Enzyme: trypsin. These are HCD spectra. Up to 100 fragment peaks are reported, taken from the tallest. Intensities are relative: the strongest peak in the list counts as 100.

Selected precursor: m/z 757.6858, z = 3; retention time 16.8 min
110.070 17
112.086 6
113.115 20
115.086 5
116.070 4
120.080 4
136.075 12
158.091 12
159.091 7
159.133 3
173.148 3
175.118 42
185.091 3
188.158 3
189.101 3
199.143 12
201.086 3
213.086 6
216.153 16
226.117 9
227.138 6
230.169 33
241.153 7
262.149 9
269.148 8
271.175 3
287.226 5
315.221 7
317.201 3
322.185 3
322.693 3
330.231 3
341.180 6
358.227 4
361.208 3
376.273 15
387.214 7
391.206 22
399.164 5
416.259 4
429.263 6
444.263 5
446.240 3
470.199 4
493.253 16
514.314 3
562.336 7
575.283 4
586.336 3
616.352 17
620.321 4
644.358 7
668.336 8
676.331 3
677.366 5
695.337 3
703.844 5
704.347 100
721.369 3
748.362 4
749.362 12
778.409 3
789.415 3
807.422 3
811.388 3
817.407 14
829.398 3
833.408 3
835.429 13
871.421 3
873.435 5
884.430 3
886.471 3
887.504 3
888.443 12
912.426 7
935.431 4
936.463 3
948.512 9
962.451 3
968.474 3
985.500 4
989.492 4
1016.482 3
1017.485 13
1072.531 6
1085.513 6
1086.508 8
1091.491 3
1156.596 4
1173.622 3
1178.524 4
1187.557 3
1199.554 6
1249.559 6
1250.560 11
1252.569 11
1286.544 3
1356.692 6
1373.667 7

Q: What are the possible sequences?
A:
#1 [+229.1629]-MTGTEYMQDPDEEALRR (prob. 0.99)

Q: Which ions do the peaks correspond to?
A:
112.086 → immonium R-NH3
136.075 → immonium Y
158.091 → y1-NH3
175.118 → y1
230.169 → whole tag
322.693 → y5++
361.208 → b1
387.214 → y6++
493.253 → y8++
620.321 → b4
721.369 → a5
749.362 → b5
871.421 → y7-NH3
884.430 → a6
888.443 → y7
912.426 → b6
968.474 → y8-NH3
985.500 → y8
1286.544 → b9

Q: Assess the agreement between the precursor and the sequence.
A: Since the calculated m/z is 757.6910, the error works out to -6.8 ppm.

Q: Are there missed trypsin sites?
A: 1 in total, after R16.

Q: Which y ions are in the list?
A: y1, y5, y6, y7 and y8.

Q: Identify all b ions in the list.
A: b1, b4, b5, b6 and b9.